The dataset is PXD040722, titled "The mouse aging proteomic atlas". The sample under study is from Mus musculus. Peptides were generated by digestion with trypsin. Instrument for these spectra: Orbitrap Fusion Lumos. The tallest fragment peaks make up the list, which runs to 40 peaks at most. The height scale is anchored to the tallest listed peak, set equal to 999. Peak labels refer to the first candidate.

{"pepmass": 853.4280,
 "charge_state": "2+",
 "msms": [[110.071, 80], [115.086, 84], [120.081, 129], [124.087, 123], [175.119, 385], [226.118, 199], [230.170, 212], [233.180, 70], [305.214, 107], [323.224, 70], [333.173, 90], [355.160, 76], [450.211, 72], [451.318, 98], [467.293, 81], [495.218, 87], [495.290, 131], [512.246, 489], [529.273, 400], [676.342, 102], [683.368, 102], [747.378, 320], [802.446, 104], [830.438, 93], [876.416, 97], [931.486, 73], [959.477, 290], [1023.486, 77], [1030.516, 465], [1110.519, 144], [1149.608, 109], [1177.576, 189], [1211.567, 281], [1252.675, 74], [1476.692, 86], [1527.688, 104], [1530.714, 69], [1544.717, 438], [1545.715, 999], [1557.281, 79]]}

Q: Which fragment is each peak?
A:
mz,ion
120.081,F immonium
175.119,y1
226.118,PQ internal
305.214,cleaved tag
355.160,PQE internal
467.293,a1
495.290,b1
512.246,y8(2+)
529.273,y4
676.342,y5
683.368,b3
747.378,y6
802.446,a4
830.438,b4
876.416,y7
931.486,a5
959.477,b5
1023.486,y8
1030.516,b6
1110.519,y9
1177.576,b7
1211.567,y10

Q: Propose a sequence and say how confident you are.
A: [+304.2071]-W[+3.9949]TSFEAFPQER (prob. 90%)

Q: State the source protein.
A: Kelch-like protein 40 (Klhl40, Q9D783), residues 537 to 547.